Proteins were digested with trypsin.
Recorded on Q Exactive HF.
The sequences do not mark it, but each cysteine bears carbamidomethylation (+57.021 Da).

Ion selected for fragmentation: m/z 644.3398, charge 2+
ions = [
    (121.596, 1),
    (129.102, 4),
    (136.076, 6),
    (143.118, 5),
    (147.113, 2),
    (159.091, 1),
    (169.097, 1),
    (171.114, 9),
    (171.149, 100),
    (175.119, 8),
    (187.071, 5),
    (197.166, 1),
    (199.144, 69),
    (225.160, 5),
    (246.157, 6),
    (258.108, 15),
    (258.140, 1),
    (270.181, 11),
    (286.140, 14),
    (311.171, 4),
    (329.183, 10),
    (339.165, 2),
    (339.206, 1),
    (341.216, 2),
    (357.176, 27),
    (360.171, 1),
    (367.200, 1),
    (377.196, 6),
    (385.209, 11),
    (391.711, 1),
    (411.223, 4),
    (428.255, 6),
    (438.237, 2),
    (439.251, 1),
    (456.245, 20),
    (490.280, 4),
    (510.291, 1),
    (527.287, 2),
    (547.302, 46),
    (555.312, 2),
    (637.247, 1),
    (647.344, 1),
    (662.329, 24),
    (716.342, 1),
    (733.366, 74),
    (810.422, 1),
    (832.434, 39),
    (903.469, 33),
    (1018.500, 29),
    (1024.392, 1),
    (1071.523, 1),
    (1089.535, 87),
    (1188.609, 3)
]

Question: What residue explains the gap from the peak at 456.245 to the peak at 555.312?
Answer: Observed 99.067, residue mass 99.068, matched to valine (V).

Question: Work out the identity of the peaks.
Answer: 175.119 (y1 +R); 246.157 (y2 +A); 377.196 (y3 +M); 490.280 (y4 +L); 547.302 (y5 +G); 662.329 (y6 +D); 733.366 (y7 +A); 832.434 (y8 +V); 903.469 (y9 +A); 1018.500 (y10 +D); 1089.535 (y11 +A); 1188.609 (y12 +V); 199.144 (b2 +VV); 270.181 (b3 +A); 385.209 (b4 +D); 456.245 (b5 +A); 555.312 (b6 +V); 360.171 (y3-NH3); 716.342 (y7-NH3); 1071.523 (y11-H2O); 367.200 (b4-H2O); 438.237 (b5-H2O); 171.149 (a2); 143.118 (internal VA-CO); 171.114 (internal VA); 187.071 (internal AD); 258.108 (internal ADA); 286.140 (internal VAD); 357.176 (internal VADA)

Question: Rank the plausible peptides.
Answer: VVADAVADGLMAR
Reliability: 0.99
Could also be: none

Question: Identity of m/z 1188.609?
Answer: Peak at m/z 1188.609, assigned y12: the last 12 residues (VADAVADGLMAR), charge 1+.

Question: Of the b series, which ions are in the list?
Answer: b2, b3, b4, b5 and b6.

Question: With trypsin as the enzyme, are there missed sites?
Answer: Zero missed sites.